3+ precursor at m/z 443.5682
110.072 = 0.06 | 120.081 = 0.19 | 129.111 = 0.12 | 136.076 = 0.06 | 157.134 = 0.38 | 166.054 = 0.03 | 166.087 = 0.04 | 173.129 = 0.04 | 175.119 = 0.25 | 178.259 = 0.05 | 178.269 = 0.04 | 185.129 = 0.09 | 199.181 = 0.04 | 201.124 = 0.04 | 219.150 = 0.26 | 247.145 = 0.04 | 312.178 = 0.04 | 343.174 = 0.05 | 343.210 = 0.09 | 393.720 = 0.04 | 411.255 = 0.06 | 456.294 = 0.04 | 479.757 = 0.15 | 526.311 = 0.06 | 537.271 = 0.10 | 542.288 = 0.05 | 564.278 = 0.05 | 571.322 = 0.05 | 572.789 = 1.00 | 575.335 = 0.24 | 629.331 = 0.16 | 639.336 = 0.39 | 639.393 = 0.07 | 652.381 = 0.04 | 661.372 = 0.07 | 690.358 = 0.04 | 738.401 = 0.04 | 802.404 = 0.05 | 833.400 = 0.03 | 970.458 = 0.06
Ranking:
  ALADRYPVMHR, confident
Mods: none
Elemental formula: C58H93N19O15S
Theoretical neutral mass: 1327.6819 Da
Mass error: +0.6 ppm
Cleavages seen: 9 of 10
From protein: Probable transcriptional regulator (Activator) protein, CRP family (RHE_PF00499, Q2JYE8)
Species: Rhizobium etli
Order not shown by the fragments: V8-M9
Explained peaks: 110.072 [immonium H], 136.076 [immonium Y], 157.134 [a(2)], 175.119 [y(1)], 185.129 [b(2)], 312.178 [y(2)], 343.174 [internal-ADR], 479.757 [y(7)^2], 537.271 [y(8)^2], 542.288 [y(4)], 564.278 [y(9)-NH3^2], 572.789 [y(9)^2], 629.331 [y(10)^2], 639.336 [y(5)], 690.358 [b(6)], 802.404 [y(6)]

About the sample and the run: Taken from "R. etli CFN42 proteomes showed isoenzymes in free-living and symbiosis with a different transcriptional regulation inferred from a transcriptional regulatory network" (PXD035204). Sample source (organism): Rhizobium etli CFN 42. Recorded for this sample: strain: CFN42; material: free-living cells; setting: free-living culture; time: 6 h growth; medium: minimal medium with ammonium chloride and succinate. The proteins had been digested by trypsin. Acquisition: HCD on LTQ.